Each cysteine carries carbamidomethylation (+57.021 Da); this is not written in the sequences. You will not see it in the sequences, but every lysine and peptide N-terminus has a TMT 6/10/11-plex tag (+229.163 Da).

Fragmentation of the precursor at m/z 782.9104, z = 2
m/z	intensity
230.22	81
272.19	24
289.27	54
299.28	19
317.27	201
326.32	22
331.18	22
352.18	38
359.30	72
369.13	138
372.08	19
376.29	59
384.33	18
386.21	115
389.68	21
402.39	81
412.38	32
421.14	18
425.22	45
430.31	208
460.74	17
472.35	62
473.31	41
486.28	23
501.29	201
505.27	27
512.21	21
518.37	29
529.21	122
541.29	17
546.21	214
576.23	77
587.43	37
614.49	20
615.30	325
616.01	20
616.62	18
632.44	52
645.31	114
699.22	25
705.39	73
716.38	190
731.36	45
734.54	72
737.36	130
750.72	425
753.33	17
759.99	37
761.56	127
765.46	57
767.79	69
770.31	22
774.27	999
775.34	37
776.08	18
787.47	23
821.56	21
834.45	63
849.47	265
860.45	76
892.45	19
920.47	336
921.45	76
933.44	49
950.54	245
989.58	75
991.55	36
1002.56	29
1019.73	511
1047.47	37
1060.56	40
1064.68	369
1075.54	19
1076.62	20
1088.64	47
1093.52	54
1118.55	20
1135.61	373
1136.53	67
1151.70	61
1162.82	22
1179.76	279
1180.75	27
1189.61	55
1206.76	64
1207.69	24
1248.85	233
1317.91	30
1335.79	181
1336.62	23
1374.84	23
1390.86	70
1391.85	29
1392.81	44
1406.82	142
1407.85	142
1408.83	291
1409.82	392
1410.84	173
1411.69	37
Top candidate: SLANYAAVCPNR
ID confidence: 99%
Could also be: none
Modifications: only the fixed ones
Elemental formula: C64[13C]4H110N19[15N]O20S
Calculated mass: 1563.8031 Da
Precursor mass error: +2.0 ppm
Explained intensity: 61%
Bond coverage: 10 of 11
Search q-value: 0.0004
Protein match: Uncharacterized protein (PAPYR_8664, A0ABQ8UA89)
Residues: 215-226
Species: Paratrimastix pyriformis
Neutral mass: 1563.806 Da
Order not shown by the fragments: P10-N11
Annotation:
272.19 → y2-NH3
317.27 → b1
369.13 → y3-NH3
386.21 → y3
402.39 → a2
412.38 → b2-H2O
430.31 → b2
501.29 → b3
529.21 → y4-NH3
546.21 → y4
587.43 → a4
615.30 → b4
645.31 → y5
716.38 → y6
761.56 → b5-NH3
770.31 → y7-NH3
774.27 → parent-H2O 2+
787.47 → y7
821.56 → a6
849.47 → b6
920.47 → b7
921.45 → b7 13C
933.44 → y8-NH3
950.54 → y8
1002.56 → b8-NH3
1019.73 → b8
1047.47 → y9-NH3
1064.68 → y9
1118.55 → y10-NH3
1135.61 → y10
1136.53 → y10 13C
1151.70 → a9
1179.76 → b9
1180.75 → b9 13C
1248.85 → y11
1390.86 → b11
1391.85 → b11 13C

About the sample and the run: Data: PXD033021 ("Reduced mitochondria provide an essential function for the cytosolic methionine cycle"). Origin (species): Paratrimastix pyriformis. Conditions of this sample: material: cells; tmt channels: differential centrifugation subcellular fractions (LOPIT). Proteolysis: trypsin. Setup: Orbitrap Fusion, CID. Fragments were measured at unit resolution, so match them within 0.5 m/z.